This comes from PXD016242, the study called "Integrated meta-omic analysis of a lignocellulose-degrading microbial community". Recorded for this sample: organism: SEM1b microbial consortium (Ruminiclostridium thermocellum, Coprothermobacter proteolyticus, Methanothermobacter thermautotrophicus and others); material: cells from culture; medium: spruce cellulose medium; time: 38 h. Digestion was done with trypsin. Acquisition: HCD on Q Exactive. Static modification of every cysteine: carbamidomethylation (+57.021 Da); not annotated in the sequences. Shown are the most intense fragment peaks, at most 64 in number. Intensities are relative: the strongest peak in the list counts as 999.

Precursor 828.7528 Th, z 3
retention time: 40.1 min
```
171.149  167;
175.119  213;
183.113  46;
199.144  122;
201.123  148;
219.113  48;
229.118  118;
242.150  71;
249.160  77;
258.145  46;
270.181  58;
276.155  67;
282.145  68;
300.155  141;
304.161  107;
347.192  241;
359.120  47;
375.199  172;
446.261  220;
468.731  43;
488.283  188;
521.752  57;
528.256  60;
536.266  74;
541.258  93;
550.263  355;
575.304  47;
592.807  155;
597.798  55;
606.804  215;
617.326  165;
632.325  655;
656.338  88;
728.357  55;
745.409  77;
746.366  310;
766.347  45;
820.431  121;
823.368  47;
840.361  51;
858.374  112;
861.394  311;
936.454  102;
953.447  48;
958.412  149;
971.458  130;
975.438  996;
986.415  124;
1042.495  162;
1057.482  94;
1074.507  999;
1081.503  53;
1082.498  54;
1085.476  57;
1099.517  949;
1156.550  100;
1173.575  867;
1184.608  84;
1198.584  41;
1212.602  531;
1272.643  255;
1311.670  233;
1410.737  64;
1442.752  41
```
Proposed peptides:
1. YLGGHNDTLAGLVVVNDEELAER (99%)
PTMs: none; Precursor mass error: +3.0 ppm; Bond coverage: 16 of 22; Source protein: Cys/Met metabolism pyridoxal-phosphate-dependent protein (Cthe_2799, A3DJ69); Residues: 205-227; Order taken from the database: Y1-H5, N6-T8
Marked peaks:
mz,ion
171.149,int(VV-CO)
175.119,y1
199.144,int(VV)
242.150,int(LAG)
249.160,a2
270.181,int(GLV)
304.161,y2
359.120,int(NDE)
375.199,y3
488.283,y4
521.752,b10^2
528.256,b5
541.258,b11-H2O^2
550.263,b11^2
597.798,b12-H2O^2
606.804,b12^2
617.326,y5
656.338,b13^2
728.357,y6-H2O
746.366,y6
840.361,b8-H2O
858.374,b8
861.394,y7
953.447,b9-H2O
958.412,y8-NH3
971.458,b9
975.438,y8
1042.495,b10
1057.482,y9-NH3
1074.507,y9
1081.503,b11-H2O
1082.498,b11-NH3
1099.517,b11
1156.550,y10-NH3
1173.575,y10
1184.608,a12
1212.602,b12
1272.643,y11
1311.670,b13
1410.737,b14
1442.752,y13